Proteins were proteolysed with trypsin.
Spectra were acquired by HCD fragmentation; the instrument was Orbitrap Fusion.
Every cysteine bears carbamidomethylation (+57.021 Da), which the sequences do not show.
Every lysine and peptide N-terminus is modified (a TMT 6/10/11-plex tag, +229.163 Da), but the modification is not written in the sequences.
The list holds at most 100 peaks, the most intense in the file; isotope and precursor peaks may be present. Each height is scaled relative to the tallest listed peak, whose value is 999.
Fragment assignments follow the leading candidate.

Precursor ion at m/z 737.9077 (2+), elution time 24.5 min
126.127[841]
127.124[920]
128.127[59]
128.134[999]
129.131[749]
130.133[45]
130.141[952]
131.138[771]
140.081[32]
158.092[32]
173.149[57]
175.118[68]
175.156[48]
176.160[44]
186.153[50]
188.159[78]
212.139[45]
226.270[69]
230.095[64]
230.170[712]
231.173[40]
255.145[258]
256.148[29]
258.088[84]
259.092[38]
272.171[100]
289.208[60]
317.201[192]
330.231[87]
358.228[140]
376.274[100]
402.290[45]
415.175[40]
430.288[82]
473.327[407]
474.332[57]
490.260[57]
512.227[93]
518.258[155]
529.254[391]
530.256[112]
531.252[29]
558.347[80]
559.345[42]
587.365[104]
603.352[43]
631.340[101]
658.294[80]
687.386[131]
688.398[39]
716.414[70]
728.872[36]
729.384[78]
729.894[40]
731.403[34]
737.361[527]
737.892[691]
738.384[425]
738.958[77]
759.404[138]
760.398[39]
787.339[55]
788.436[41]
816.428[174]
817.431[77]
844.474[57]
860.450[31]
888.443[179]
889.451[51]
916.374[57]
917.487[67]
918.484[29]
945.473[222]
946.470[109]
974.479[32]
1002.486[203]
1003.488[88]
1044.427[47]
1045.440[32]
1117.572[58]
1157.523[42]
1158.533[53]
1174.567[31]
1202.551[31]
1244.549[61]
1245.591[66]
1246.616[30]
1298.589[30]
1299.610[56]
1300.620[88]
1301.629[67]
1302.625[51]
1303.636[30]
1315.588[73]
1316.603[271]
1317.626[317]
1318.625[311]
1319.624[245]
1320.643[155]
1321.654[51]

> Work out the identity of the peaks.
m/z 376.274: y1 +K
m/z 473.327: y2 +P
m/z 587.365: y3 +N
m/z 716.414: y4 +E
m/z 844.474: y5 +Q
m/z 1117.572: y7 +CL
m/z 358.228: b1 +Q
m/z 518.258: b2 +C
m/z 631.340: b3 +L
m/z 759.404: b4 +Q
m/z 888.443: b5 +E
m/z 1002.486: b6 +N
m/z 330.231: a1
m/z 490.260: a2
m/z 603.352: a3
m/z 731.403: a4
m/z 860.450: a5
m/z 729.384: p-NH3²⁺
m/z 230.170: tag ion
m/z 126.127: reporter
m/z 127.124: reporter
m/z 128.127: reporter
m/z 128.134: reporter
m/z 129.131: reporter
m/z 130.133: reporter
m/z 130.141: reporter
m/z 131.138: reporter
m/z 231.173: tag ion isotope
m/z 474.332: y2 isotope
m/z 889.451: b5 isotope
m/z 1003.488: b6 isotope

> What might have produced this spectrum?
  QCLQENPK	0.99

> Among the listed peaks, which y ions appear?
y1, y2, y3, y4, y5 and y7.

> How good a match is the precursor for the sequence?
From the calculated m/z, 737.9080, an error of -0.5 ppm follows.

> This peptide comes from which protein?
Presequence protease, mitochondrial (PITRM1, Q5JRX3), residues 476 to 483.

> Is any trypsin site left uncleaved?
There are none.